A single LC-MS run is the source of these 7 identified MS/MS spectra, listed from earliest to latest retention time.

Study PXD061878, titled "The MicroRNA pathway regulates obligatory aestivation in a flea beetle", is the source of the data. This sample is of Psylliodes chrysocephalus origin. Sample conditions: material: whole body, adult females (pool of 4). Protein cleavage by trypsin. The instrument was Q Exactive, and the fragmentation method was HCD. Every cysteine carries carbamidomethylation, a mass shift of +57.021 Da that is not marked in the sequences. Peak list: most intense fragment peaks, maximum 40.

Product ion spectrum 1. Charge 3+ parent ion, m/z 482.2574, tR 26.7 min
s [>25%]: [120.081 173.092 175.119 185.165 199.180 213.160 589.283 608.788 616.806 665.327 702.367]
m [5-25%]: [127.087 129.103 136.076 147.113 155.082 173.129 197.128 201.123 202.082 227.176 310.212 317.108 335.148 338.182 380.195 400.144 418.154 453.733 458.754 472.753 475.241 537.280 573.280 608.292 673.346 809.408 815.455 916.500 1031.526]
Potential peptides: {"VLSNDTIINHYR": "very high, 99%"}
Interpreted peaks:
136.076: imm. Y
173.129: internal LS-CO
175.119: y1
185.165: a2
199.180: internal II-CO
201.123: internal LS
202.082: internal SN
213.160: b2
227.176: internal II
317.108: internal SND
338.182: y2
418.154: internal SNDT
458.754: y7(2+)
475.241: y3
589.283: y4
608.292: y10-NH3(2+)
616.806: y10(2+)
673.346: y11(2+)
702.367: y5
815.455: y6
916.500: y7
1031.526: y8

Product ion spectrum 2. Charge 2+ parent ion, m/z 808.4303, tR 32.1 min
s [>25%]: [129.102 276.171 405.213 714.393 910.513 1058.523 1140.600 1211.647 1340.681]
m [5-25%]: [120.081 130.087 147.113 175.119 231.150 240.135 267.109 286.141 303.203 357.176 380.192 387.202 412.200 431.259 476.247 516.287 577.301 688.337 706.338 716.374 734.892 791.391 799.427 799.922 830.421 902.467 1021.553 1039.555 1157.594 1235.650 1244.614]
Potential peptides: {"FKEATEPVPWQGVK": "very high, 99%"}
Interpreted peaks:
120.081: imm. F
129.102: y1-H2O
130.087: y1-NH3
147.113: y1
276.171: b2
303.203: y3
387.202: b3-H2O
405.213: b3
412.200: internal PWQ
431.259: y4
476.247: b4
577.301: b5
688.337: b6-H2O
706.338: b6
714.393: y6
734.892: y13(2+)
799.427: precursor-H2O(2+)
799.922: precursor-NH3(2+)
902.467: b8
910.513: y8
1021.553: y9-H2O
1039.555: y9
1140.600: y10
1211.647: y11
1340.681: y12

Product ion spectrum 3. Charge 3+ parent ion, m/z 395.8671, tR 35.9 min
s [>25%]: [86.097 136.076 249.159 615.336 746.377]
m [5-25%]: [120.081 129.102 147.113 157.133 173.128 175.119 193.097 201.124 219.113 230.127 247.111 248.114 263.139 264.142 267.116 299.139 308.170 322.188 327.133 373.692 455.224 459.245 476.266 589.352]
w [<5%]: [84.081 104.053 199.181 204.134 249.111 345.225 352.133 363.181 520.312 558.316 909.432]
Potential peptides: {"LYYMGVHFR": "very high, 99%"}
Interpreted peaks:
86.097: imm. L/I
104.053: imm. M
120.081: imm. F
136.076: imm. Y
175.119: y1
230.127: y3(2+)
249.159: a2
299.139: internal YY-CO
308.170: y5(2+)
322.188: y2
327.133: internal YY
352.133: internal YMG
373.692: y6(2+)
455.224: y7(2+)
459.245: y3
558.316: y4
615.336: y5
746.377: y6
909.432: y7

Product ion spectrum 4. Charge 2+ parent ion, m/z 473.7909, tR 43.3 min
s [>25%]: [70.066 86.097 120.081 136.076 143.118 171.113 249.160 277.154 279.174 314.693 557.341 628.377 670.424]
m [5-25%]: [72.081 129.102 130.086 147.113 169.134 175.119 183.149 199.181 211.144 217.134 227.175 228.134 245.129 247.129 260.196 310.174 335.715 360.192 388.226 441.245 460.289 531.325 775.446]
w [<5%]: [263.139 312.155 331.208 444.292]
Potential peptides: {"YILPTLAR": "high, 95%"}
Interpreted peaks:
70.066: imm. P
86.097: imm. L/I
136.076: imm. Y
175.119: y1
183.149: internal LP-CO
199.181: internal IL-CO
211.144: internal LP
227.175: internal IL
249.160: a2
277.154: b2
279.174: y5(2+)
335.715: y6(2+)
460.289: y4
557.341: y5
670.424: y6

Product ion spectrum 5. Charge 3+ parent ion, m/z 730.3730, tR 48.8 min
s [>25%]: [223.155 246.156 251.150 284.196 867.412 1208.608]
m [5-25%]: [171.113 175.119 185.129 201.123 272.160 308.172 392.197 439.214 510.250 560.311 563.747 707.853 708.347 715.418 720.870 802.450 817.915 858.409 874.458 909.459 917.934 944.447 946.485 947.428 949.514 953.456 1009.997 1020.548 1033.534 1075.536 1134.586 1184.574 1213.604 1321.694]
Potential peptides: {"GILATPDYSHTGELQTLNMK": "high, 90%"}
Interpreted peaks:
171.113: b2
284.196: b3
392.197: y3
858.409: y15-H2O(2+)
867.412: y15(2+)
917.934: y16(2+)
944.447: y17-H2O(2+)
953.456: y17(2+)
1009.997: y18(2+)
1033.534: y9
1134.586: y10

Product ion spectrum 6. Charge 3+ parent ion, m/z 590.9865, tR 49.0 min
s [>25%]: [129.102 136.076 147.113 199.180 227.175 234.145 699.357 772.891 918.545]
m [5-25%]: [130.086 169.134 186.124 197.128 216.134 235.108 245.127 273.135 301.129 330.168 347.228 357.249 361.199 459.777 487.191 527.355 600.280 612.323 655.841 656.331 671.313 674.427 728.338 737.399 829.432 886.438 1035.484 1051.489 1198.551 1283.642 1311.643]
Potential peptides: {"LLFSSPRPESFYISK": "very high, 99%"}
Interpreted peaks:
129.102: y1-H2O
130.086: y1-NH3
136.076: imm. Y
147.113: y1
199.180: a2
216.134: y2-H2O
227.175: b2
234.145: y2
235.108: internal FS
347.228: y3
612.323: y10(2+)
655.841: y11(2+)
699.357: y12(2+)
772.891: y13(2+)
829.432: y14(2+)

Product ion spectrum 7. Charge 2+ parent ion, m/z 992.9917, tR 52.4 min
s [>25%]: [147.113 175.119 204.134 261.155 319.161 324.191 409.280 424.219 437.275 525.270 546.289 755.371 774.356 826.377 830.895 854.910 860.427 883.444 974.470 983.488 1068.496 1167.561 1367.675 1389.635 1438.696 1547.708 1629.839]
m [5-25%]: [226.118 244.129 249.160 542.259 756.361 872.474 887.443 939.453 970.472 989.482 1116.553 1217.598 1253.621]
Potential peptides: {"FGVATAAHQIEGAWNLDGK": "high, 90%"}
Interpreted peaks:
147.113: y1
204.134: y2
226.118: internal ATA-H2O
244.129: internal ATA
319.161: y3
546.289: y5
860.427: y8
883.444: b9
1253.621: b13
1367.675: y12
1438.696: y13